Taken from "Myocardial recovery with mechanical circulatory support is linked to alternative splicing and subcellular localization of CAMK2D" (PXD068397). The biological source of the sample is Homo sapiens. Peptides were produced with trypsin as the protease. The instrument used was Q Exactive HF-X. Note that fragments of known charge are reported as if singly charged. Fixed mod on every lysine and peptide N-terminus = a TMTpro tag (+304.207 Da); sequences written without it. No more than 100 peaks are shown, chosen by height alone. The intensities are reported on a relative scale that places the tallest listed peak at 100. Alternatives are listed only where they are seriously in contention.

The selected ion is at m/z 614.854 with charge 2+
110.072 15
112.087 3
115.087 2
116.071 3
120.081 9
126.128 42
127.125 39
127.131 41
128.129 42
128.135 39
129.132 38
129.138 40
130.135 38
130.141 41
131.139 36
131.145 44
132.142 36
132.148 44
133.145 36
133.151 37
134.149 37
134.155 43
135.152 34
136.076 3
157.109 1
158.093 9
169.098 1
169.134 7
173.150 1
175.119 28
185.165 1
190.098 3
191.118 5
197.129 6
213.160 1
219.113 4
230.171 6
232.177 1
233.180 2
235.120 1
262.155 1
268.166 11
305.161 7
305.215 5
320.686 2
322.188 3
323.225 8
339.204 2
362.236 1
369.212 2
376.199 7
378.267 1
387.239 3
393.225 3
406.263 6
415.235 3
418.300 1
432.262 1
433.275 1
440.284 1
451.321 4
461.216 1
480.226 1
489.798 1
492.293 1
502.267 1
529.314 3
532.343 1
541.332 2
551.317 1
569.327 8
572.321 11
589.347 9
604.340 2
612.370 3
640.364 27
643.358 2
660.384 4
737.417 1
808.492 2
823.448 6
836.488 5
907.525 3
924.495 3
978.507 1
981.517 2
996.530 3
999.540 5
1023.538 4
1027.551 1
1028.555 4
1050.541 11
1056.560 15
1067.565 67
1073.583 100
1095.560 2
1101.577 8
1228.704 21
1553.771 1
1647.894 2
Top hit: TYAPVAFR
Conf.: very high, 99%
Not ruled out: nothing close
PTMs: only the fixed ones; Explained intensity: 74%; Bonds covered: 7 of 7; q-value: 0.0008; Measured neutral mass: 1227.693 Da; Stretches of unproven order: none
Fragment annotation: y(1) at 175.119, y(2) at 322.188, y(3) at 393.225, y(4) at 492.293, y(5) at 589.347, y(6) at 660.384, y(7) at 823.448, b(1) at 406.263, b(2) at 569.327, b(3) at 640.364, b(4) at 737.417, b(5) at 836.488, b(6) at 907.525, y(1)-H2O at 157.109, y(1)-NH3 at 158.093, y(2)-NH3 at 305.161, y(3)-NH3 at 376.199, y(5)-NH3 at 572.321, y(6)-NH3 at 643.358, b(2)-H2O at 551.317, a(1) at 378.267, a(2) at 541.332, a(3) at 612.370, a(5) at 808.492, precursor at 1228.704, internal APV at 268.166, internal APVA at 339.204, internal PVAF at 415.235, imm. R-NH3 at 112.087, imm. F at 120.081, imm. Y at 136.076, whole tag at 305.215, reporter at 126.128, reporter at 127.125, reporter at 127.131, reporter at 128.129, reporter at 128.135, reporter at 129.132, reporter at 129.138, reporter at 130.135, reporter at 130.141, reporter at 131.139, reporter at 131.145, reporter at 132.142, reporter at 132.148, reporter at 133.145, reporter at 133.151, reporter at 134.149, reporter at 134.155, reporter at 135.152